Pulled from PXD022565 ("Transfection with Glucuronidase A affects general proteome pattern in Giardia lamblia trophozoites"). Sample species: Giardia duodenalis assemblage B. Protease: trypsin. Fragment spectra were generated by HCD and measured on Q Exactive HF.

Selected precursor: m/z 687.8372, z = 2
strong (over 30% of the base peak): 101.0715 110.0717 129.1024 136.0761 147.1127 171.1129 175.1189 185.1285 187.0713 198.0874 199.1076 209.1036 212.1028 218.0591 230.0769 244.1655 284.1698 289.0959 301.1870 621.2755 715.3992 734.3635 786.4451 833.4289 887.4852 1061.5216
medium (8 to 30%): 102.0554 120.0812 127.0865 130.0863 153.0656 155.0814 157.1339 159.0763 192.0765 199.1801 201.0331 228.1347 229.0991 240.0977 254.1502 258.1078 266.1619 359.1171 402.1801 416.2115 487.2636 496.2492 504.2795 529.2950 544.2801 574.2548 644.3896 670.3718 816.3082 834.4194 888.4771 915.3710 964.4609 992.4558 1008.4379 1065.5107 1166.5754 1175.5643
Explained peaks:
175.1189 y1 +R
621.2755 y5
734.3635 y6 +I
833.4289 y7 +V
964.4609 y8 +M
1061.5216 y9 +P
1175.5643 y10 +N
199.1076 b2 +TP
171.1129 a2
101.0715 immonium Q
Assignment: TPNPMVIGTC[+57.0215]QR via the M+1 peak (highly likely)
Molecular formula: C56H96N18O18S2
Calculated monoisotopic mass: 1372.6591 Da
Bonds covered: 7 of 11
Looks chimeric with: GC[+57.0215]ALLGM[+15.9949]EC[+57.0215]HVC[+57.0215]C[+57.0215]PDHK, 3+, precursor 687.28. Ions: y1 147.1127, b2 218.0591, y2 284.1698, b3 289.0959, b4 402.1801, y4 496.2492, y6 816.3082